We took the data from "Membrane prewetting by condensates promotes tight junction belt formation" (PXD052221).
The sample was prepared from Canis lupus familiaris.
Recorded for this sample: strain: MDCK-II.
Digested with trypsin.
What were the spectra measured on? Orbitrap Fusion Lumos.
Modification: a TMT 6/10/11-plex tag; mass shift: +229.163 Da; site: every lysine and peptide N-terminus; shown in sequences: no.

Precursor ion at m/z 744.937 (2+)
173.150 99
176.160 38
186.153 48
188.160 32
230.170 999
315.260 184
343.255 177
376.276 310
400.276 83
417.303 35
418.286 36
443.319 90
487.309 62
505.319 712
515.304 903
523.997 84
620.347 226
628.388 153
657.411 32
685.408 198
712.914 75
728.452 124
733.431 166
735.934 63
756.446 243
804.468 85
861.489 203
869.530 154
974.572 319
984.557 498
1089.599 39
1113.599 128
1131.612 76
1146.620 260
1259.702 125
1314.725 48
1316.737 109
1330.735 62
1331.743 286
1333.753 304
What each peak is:
376.276: y1 +K
505.319: y2 +E
620.347: y3 +D
733.431: y4 +I
804.468: y5 +A
861.489: y6 +G
974.572: y7 +L
1089.599: y8 +D
1146.620: y9 +G
343.255: b1 +L
400.276: b2 +G
515.304: b3 +D
628.388: b4 +L
685.408: b5 +G
756.446: b6 +A
869.530: b7 +I
984.557: b8 +D
1113.599: b9 +E
315.260: a1
487.309: a3
657.411: a5
728.452: a6
735.934: precursor-H2O++
230.170: intact tag
First choice: LGDLGAIDEK
Estimated probability: 99%
Modifications: only the fixed ones; Explained intensity: 80%; Cleavages seen: 9 of 9; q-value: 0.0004; From protein: Structural maintenance of chromosomes protein (SMC4, A0A8C0TEW8); Position in protein: 655-664; Measured neutral mass: 1487.859 Da